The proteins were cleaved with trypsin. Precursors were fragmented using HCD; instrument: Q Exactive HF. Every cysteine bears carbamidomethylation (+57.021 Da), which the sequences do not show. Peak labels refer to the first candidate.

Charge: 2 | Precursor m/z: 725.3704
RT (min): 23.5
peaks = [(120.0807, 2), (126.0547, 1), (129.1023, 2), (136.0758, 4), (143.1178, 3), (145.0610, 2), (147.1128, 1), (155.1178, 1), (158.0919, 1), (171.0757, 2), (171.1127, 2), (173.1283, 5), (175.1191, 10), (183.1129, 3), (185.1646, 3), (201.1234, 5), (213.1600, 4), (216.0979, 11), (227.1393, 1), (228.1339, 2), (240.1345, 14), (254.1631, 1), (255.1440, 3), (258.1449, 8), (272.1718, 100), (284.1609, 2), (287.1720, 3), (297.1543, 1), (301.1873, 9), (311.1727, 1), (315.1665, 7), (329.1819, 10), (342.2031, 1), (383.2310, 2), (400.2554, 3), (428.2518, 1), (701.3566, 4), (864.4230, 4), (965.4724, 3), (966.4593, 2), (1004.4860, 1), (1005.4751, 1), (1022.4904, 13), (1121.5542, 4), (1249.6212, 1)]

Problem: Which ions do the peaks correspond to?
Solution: 175.1191 = y1; 272.1718 = y2; 701.3566 = y6; 864.4230 = y7; 965.4724 = y8; 1022.4904 = y9; 1121.5542 = y10; 1249.6212 = y12; 201.1234 = b2; 258.1449 = b3; 329.1819 = b4; 428.2518 = b5; 158.0919 = y1-17; 254.1631 = y2-18; 255.1440 = y2-17; 1004.4860 = y9-18; 183.1129 = b2-18; 240.1345 = b3-18; 311.1727 = b4-18; 173.1283 = a2; 301.1873 = a4; 400.2554 = a5; 143.1178 = internal AV-28; 145.0610 = internal SG; 171.1127 = internal AV; 216.0979 = internal SGA; 228.1339 = internal NI; 297.1543 = internal SNI-18; 315.1665 = internal SNI; 136.0758 = imm(Y)

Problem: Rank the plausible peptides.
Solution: LSGAVGTYSNIDPR
Match confidence: 99%

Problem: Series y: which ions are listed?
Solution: y1, y2, y6, y7, y8, y9, y10 and y12.

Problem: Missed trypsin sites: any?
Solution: Missed cleavages: none.

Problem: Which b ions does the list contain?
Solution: b2, b3, b4 and b5.

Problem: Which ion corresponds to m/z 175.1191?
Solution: m/z 175.1191 is labelled y1, which refers to the last residue (R), charge 1+.